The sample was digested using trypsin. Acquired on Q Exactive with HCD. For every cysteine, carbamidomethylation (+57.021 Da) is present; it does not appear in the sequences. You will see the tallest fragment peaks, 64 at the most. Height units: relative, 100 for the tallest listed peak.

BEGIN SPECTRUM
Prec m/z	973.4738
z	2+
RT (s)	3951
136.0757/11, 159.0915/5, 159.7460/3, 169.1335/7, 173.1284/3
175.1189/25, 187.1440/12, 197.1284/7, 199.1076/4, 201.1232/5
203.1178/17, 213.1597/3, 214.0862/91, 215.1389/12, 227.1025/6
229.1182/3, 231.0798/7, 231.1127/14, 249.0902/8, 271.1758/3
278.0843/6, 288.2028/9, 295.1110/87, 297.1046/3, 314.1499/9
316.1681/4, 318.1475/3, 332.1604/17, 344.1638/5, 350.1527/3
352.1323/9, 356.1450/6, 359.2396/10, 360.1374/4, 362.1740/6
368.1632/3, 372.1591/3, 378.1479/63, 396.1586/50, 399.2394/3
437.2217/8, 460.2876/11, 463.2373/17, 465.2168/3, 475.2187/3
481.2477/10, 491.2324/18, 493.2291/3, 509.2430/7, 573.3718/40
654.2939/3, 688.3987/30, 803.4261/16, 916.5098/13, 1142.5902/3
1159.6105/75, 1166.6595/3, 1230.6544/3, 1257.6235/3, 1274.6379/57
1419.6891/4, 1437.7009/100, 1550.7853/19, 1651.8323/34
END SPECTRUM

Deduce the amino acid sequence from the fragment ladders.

The precursor appears at m/z 973.4738 with charge 2+; its neutral mass is 1944.933 Da.

y ions in order from the C-terminus, measured from water plus a proton (19.018):
y1 175.1189: +156.1011 = R
y2 288.2028: +113.0839 = L/I
y3 359.2396: +71.0368 = A
y4 460.2876: +101.0480 = T
y5 573.3718: +113.0842 = L/I
y6 688.3987: +115.0269 = D
y7 803.4261: +115.0274 = D
y8 916.5098: +113.0837 = L/I
y10 1159.6105: +243.1007 = possibly D + Q, or E + N, or G + W
y11 1274.6379: +115.0274 = D
y12 1437.7009: +163.0630 = Y
y13 1550.7853: +113.0844 = L/I
y14 1651.8323: +101.0470 = T
What remains between the final y ion and the whole peptide (MH+)? 294.11 = possibly F + M(+15.99), or M + Y

Here is the b series, read from the N-terminus and starting from a proton (1.007):
b2 295.1110: +294.1037 = possibly F + M(+15.99), or M + Y
b3 396.1586: +101.0476 = T
b4 509.2430: +113.0844 = L/I

These steps get as far as <gap 294.1037>TLYD<gap 243.1007>LDDLTALR, leaving the gaps open. Mass does not tell L from I, so L stands for either.

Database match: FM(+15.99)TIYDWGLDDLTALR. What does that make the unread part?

294.1037 = FM(+15.99) (calculated 294.104)
243.1007 = WG (calculated 243.101)
Peptide mass: 1944.929 Da (calculated).

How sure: 99%
Assigned peaks:
* 136.0757 = immonium Y
* 159.0915 = immonium W
* 175.1189 = y1
* 187.1440 = internal TI-CO
* 197.1284 = internal TI-H2O
* 201.1232 = internal LD-CO
* 215.1389 = internal TI
* 229.1182 = internal LD
* 231.0798 = internal M(+15.99)T-H2O
* 231.1127 = b2-CH4SO
* 249.0902 = internal M(+15.99)T
* 271.1758 = y2-NH3
* 288.2028 = y2
* 295.1110 = b2
* 332.1604 = b3-CH4SO
* 344.1638 = internal M(+15.99)TI-H2O
* 359.2396 = y3
* 362.1740 = internal M(+15.99)TI
* 368.1632 = a3
* 378.1479 = b3-H2O
* 396.1586 = b3
* 460.2876 = y4
* 481.2477 = a4
* 491.2324 = b4-H2O
* 493.2291 = internal TIYD
* 509.2430 = b4
* 573.3718 = y5
* 654.2939 = b5-H2O
* 688.3987 = y6
* 803.4261 = y7
* 916.5098 = y8
* 1142.5902 = y10-NH3
* 1159.6105 = y10
* 1274.6379 = y11
* 1419.6891 = y12-H2O
* 1437.7009 = y12
* 1550.7853 = y13
* 1651.8323 = y14